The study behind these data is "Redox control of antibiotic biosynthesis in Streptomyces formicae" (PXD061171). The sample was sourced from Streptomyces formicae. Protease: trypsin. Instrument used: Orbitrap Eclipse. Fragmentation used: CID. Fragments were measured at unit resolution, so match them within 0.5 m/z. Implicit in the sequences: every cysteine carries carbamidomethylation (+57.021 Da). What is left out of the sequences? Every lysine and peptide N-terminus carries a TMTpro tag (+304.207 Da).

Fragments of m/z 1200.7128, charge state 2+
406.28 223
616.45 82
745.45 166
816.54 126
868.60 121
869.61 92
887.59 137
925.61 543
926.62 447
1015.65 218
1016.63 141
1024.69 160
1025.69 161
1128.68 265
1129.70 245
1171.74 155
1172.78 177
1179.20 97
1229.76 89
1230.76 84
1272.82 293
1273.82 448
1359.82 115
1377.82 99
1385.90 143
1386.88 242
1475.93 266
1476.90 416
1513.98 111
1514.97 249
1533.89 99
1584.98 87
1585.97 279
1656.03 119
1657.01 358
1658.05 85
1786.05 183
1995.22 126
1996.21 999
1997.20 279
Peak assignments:
868.60: y8
925.61: y9 +G
1024.69: y10 +V
1171.74: y11 +F
1272.82: y12 +T
1385.90: y13 +I
1513.98: y14 +Q
1584.98: y15 +A
1656.03: y16 +A
1995.22: y19 +PLE
406.28: b1 +T
616.45: b3 +PL
745.45: b4 +E
816.54: b5 +A
887.59: b6 +A
1015.65: b7 +Q
1128.68: b8 +I
1229.76: b9 +T
1475.93: b11 +FV
1359.82: b10-NH3
1514.97: b12-H2O
1016.63: b7 isotope
1230.76: b9 isotope
Suggested sequence: TPLEAAQITFVGPLLGSLIR [99%]
Mods: only the fixed ones
Elemental formula: C105[13C]7H187N25[15N]2O30
Error: -0.1 ppm
Share of listed intensity explained: 46%
Backbone bonds with an ion: 11 of 19
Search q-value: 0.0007
Species: Streptomyces formicae
Residues whose order the peaks leave open: P2-L3, P13-R20